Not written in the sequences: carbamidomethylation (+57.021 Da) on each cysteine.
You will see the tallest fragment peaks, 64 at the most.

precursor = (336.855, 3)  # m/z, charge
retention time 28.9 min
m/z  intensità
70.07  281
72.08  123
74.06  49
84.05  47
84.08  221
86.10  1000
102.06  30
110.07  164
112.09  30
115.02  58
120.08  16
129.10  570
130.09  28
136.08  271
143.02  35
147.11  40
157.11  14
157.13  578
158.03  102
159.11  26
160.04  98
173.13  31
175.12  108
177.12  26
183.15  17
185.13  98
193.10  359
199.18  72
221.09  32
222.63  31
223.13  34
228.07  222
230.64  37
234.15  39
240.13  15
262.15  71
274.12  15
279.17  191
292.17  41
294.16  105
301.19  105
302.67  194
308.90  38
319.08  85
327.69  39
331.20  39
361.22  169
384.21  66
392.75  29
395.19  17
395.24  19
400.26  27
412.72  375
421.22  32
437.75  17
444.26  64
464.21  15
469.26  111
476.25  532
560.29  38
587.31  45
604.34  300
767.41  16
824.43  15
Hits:
#1 ALGYKDVSR - 99%
Mods: none
Chemical formula: C44H73N13O14
Intensity explained: 63%
Bond coverage: 8 of 8
Protein match: Cleavage stimulation factor subunit 3 (CSTF3, Q12996)
Position in protein: 543-551
Measured neutral mass: 1007.543 Da
Labelled peaks: 86.10 imm. L/I, 157.13 a2, 476.25 y4, 412.72 y7++, 193.10 int. GY-CO, 604.34 y5, 136.08 imm. Y, 84.08 imm. K-NH3, 302.67 y5++, 361.22 y3, 72.08 imm. V, 469.26 y8++, 175.12 y1, 294.16 y5-NH3++, 185.13 b2, 262.15 y2, 384.21 y6++, 587.31 y5-NH3, 292.17 int. YK, 221.09 int. GY, 112.09 imm. R-NH3, 767.41 y6, 824.43 y7, 464.21 int. GYKD, 157.11 y1-H2O

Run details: The analysed material came from Homo sapiens. Recorded for this sample: strain: HEK293T; material: cells. enzyme=trypsin. Peptide fragmentation: HCD.